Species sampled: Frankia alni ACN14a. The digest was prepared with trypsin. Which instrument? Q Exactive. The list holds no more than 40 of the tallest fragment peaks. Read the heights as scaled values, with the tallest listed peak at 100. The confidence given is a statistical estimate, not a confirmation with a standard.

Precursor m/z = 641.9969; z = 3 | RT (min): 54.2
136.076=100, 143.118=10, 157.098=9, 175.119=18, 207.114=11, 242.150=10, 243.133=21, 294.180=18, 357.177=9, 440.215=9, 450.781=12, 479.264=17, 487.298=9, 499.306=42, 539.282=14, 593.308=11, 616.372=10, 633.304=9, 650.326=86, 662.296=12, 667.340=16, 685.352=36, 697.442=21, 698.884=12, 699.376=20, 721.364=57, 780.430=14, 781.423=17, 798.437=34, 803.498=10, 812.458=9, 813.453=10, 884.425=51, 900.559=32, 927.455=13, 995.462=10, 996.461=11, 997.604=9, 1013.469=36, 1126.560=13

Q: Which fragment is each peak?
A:
136.076 Y immonium
157.098 b2
242.150 int(IQ)
243.133 int(LE)
294.180 y2
357.177 b4
479.264 y4
539.282 b6-H2O
593.308 y5
633.304 y6-NH3
650.326 y6
667.340 b7-H2O
685.352 b7
721.364 y7
780.430 b8-H2O
798.437 b8
884.425 y8
995.462 y9-H2O
996.461 y9-H2O 13C
1013.469 y9
1126.560 y10

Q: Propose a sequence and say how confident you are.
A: VGAESIQILEYAGNGQFK, very high, 99%

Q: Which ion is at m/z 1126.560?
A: m/z 1126.560, ion y10, the last 10 residues (LEYAGNGQFK), charge 1+.